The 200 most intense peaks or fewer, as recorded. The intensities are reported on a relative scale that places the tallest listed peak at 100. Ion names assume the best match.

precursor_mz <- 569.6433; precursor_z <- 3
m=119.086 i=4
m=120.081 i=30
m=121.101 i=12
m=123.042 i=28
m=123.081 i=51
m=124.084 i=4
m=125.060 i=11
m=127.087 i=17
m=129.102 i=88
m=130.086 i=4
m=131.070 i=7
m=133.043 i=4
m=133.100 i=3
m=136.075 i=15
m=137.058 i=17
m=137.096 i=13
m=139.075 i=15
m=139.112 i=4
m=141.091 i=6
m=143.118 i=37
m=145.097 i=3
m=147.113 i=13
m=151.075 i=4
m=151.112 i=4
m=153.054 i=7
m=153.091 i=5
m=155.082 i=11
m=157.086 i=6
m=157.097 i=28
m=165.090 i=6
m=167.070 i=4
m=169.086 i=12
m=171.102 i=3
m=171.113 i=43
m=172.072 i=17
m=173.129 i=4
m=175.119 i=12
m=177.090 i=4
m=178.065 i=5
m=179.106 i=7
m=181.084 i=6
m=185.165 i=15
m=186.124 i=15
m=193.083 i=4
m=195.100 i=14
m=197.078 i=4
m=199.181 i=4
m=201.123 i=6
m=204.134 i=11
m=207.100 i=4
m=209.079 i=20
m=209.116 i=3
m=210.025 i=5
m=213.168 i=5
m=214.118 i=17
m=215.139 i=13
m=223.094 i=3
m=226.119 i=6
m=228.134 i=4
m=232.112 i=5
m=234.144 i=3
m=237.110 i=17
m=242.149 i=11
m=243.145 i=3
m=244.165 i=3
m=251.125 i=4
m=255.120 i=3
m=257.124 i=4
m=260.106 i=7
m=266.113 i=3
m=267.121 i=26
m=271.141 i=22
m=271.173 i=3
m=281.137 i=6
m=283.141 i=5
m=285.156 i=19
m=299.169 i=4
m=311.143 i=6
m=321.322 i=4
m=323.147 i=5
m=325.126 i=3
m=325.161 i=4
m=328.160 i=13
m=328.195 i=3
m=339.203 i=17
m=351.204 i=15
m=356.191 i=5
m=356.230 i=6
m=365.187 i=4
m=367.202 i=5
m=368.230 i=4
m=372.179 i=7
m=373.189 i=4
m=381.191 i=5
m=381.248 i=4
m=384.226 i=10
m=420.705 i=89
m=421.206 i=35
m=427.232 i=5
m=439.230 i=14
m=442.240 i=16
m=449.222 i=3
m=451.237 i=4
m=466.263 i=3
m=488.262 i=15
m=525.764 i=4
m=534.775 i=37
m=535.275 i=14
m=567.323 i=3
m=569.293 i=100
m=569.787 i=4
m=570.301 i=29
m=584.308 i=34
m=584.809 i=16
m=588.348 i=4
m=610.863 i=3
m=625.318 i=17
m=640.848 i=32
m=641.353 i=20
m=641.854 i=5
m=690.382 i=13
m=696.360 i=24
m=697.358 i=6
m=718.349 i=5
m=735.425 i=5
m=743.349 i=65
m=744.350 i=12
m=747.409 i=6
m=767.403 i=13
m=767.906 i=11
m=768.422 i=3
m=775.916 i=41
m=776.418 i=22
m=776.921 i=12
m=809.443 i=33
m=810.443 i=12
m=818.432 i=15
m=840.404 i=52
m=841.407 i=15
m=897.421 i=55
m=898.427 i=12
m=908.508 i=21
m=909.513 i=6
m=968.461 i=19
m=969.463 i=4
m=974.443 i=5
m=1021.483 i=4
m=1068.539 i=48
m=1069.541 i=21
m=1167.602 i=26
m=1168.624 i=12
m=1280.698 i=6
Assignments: y1 = 147.113, y2 = 204.134, y3 = 351.204, y4 = 488.262, y5 = 625.318, y6 = 696.360, y7 = 809.443, y8 = 908.508, y9 = 1068.539, y9++ = 534.775, y10 = 1167.602, y10++ = 584.308, y11 = 1280.698, y11++ = 640.848, y12++ = 690.382, y13++ = 747.409, y14++ = 775.916, b1 = 157.097, b2 = 214.118, b3 = 328.160, b4 = 427.232, y1-NH3 = 130.086, y14-NH3++ = 767.403, a1 = 129.102, a2 = 186.124, internal-GNV = 271.141, internal-LVC[+57.0215] = 373.189, internal-GNVL = 384.226, imm. F = 120.081, imm. C(cam) = 133.043, y9++ isotope = 535.275, y10++ isotope = 584.809, y11++ isotope = 641.353, y11++ 2nd isotope = 641.854, y6 isotope = 697.358, y14-NH3++ isotope = 767.906, y14++ isotope = 776.418, y14++ 2nd isotope = 776.921, y7 isotope = 810.443, y8 isotope = 909.513, y9 isotope = 1069.541
Possible identities:
  [+43.0058]-LGNVLVC[+57.0215]VLAHHFGK (near certain)
Mods: carbamylation on the N-terminus and carbamidomethylation on C7 | Elemental formula: C77H123N23O19S | Calculated monoisotopic mass: 1705.9086 Da | Error: -0.3 ppm | Order taken from the database: none

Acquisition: The sample material stems from Homo sapiens. Recorded for this sample: material: lung tissue; clinical group: lung adenocarcinoma tumor; method: nanoLC-MS/MS, Q Exactive Plus, data-dependent, label-free. Fragmentation mode: HCD.